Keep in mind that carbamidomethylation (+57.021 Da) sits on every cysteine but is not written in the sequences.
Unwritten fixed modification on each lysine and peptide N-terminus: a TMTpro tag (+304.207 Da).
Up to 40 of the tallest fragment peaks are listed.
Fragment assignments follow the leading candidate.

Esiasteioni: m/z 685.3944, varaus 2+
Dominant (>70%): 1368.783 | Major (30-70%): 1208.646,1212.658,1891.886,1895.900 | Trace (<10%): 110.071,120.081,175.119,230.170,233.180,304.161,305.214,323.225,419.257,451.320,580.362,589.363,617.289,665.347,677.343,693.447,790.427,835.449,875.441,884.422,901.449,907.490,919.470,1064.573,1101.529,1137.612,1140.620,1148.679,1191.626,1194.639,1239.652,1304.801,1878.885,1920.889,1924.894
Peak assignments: 305.214 -> intact tag | 451.320 -> y1 | 580.362 -> y2 | 677.343 -> b4 | 693.447 -> y3 | 790.427 -> b5 | 919.470 -> b6
Peptide candidates:
  GEGEIEK (prob. 0.70)
  GDEALEK (prob. 0.20)

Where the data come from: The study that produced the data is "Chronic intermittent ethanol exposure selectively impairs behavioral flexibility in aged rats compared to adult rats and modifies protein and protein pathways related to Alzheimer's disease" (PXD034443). The sample was sourced from Rattus norvegicus. Conditions of this sample: material: hippocampus; time: aged (70 weeks old at start); tmt mix: ethanol gavage and water gavage rats; fraction: 13. The proteins were cleaved with trypsin. For these measurements the instrument was Q Exactive HF.